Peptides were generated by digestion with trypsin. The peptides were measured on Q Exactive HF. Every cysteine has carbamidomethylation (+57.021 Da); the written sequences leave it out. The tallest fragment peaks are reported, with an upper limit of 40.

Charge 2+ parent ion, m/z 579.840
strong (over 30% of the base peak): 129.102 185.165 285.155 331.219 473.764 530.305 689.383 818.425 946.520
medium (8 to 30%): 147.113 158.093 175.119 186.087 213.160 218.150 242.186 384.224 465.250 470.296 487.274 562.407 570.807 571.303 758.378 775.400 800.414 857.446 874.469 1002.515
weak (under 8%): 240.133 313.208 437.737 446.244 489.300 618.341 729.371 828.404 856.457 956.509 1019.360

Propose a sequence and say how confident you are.
VLKEAEASIAK
P(correct): 0.99
Other possibilities: nothing close

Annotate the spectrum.
147.113 is y1 +K | 218.150 is y2 +A | 489.300 is y5 +ASI | 618.341 is y6 +E | 689.383 is y7 +A | 818.425 is y8 +E | 946.520 is y9 +K | 473.764 is y9++ | 530.305 is y10++ +L | 213.160 is b2 +VL | 470.296 is b4 +KE | 129.102 is y1-H2O | 800.414 is y8-H2O | 465.250 is y9-NH3++ | 185.165 is a2 | 242.186 is internal-LK
Probably co-isolated: NAVVSIEDRR, charge 2, m/z 579.81; its peaks: 175.119 is y1 | 186.087 is b2 | 285.155 is b3 | 331.219 is y2 | 384.224 is b4 | 446.244 is y3 | 828.404 is b8 | 874.469 is y7